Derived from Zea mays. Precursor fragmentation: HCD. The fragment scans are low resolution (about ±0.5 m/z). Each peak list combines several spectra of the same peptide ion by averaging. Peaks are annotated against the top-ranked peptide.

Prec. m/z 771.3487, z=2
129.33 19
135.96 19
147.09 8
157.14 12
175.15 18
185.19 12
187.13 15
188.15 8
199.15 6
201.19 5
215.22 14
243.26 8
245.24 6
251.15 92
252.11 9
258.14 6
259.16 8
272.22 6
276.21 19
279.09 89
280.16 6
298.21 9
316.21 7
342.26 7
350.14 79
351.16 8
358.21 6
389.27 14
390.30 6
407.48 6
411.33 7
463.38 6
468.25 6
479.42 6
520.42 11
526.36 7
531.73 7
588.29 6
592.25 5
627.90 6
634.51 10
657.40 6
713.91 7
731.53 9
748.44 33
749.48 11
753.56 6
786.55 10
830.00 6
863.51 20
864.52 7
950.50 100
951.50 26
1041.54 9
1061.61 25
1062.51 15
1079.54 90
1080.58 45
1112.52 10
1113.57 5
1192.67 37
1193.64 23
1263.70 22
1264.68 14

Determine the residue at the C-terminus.
R, that is, arginine.

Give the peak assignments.
mz,ion
175.15,y1+
276.21,y2+
389.27,y3+
520.42,y4+
634.51,y5+
748.44,y6+
863.51,y7+
950.50,y8+
1079.54,y9+
1192.67,y10+
1263.70,y11+
713.91,y12++
279.09,b2+
350.14,b3+
463.38,b4+
592.25,b5+
157.14,y1-H2O+
258.14,y2-H2O+
259.16,y2-NH3+
1061.61,y9-H2O+
251.15,a2+
351.16,b3+ 13C
749.48,y6+ 13C
864.52,y7+ 13C
951.50,y8+ 13C
1080.58,y9+ 13C
1193.64,y10+ 13C
1264.68,y11+ 13C

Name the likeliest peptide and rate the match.
DYALESDNNMITR
Confidence in the match: 99%

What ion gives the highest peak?
At m/z 950.50 the ion is y8+, which denotes the last 8 residues (SDNNMITR), charge 1+.

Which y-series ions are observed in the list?
y1, y2, y3, y4, y5, y6, y7, y8, y9, y10, y11 and y12.

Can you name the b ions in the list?
b2, b3, b4 and b5.

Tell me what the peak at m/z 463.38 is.
That peak, m/z 463.38, is b4+: the first 4 residues (DYAL), charge 1+.